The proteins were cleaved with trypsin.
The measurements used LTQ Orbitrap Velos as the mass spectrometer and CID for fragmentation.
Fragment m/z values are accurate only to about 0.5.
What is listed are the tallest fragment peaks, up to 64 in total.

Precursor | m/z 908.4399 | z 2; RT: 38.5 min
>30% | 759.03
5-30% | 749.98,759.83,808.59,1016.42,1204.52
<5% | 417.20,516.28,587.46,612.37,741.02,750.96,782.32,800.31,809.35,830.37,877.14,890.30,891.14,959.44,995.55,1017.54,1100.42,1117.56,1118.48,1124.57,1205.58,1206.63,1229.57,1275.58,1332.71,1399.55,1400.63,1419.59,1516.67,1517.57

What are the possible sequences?
AEVPSGASTGENEAVELR (very high)

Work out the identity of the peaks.
417.20,y3
516.28,y4
612.37,b7
749.98,y15-H2O++
759.03,y15++
782.32,b9-H2O
800.31,b9
808.59,y16++
830.37,y7
959.44,y8
1016.42,y9
1017.54,y9 13C
1117.56,y10
1118.48,y10 13C
1204.52,y11
1205.58,y11 13C
1229.57,b13
1275.58,y12
1399.55,b15
1400.63,b15 13C
1516.67,y15
1517.57,y15 13C

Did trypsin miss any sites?
None.

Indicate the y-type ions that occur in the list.
y3, y4, y7, y8, y9, y10, y11, y12, y15 and y16.